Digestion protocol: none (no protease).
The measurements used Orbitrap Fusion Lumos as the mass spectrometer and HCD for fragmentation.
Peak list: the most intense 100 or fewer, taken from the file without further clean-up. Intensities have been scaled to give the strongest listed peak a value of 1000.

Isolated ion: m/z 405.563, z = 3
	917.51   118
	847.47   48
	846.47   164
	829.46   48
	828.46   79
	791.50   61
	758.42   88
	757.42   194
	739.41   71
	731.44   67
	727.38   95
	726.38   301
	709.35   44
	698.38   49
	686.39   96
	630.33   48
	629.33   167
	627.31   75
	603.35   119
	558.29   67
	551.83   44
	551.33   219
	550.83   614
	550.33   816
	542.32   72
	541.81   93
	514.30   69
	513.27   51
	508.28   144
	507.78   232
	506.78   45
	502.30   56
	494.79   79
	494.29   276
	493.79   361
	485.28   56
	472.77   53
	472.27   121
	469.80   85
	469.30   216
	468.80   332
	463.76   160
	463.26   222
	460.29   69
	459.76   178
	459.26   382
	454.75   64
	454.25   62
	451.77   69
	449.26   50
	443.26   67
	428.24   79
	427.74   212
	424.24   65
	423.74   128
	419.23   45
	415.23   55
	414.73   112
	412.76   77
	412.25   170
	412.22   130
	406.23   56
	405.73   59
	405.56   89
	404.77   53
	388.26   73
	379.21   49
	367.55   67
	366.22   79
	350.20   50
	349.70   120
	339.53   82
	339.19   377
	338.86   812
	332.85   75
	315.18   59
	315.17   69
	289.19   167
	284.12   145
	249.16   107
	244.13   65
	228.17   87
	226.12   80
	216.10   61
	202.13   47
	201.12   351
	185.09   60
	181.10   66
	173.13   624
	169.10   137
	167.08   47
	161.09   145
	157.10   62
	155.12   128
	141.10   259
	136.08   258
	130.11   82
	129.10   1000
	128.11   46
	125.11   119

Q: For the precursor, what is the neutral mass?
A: Applying (m/z − 1.00728) × 3 yields 1213.667 Da.

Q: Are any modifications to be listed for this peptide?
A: No.

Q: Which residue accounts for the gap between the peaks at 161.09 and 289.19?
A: The observed gap, 128.10, agrees with the residue mass of lysine (K), 128.09.

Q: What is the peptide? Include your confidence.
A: {"LSPADKTNVKAA": "99%"}

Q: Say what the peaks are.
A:
161.09	y2
173.13	a2
201.12	b2
202.13	b2 isotope
284.12	PAD internal
289.19	y3
315.17	ADK internal
338.86	y10^3+
339.19	y10^3+ isotope
339.53	y10^3+ 2nd isotope
366.22	y7^2+
388.26	y4
405.56	precursor^3+
412.22	PADK internal
414.73	y8-18^2+
415.23	y8-18^2+ isotope
423.74	y8^2+
424.24	y8^2+ isotope
443.26	KTNV internal
459.26	y9^2+
459.76	y9^2+ isotope
485.28	y5-17
502.30	y5
507.78	y10^2+
508.28	y10^2+ isotope
513.27	PADKT internal
603.35	y6
627.31	PADKTN internal
731.44	y7
828.46	y8-18
829.46	y8-18 isotope
846.47	y8
847.47	y8 isotope
917.51	y9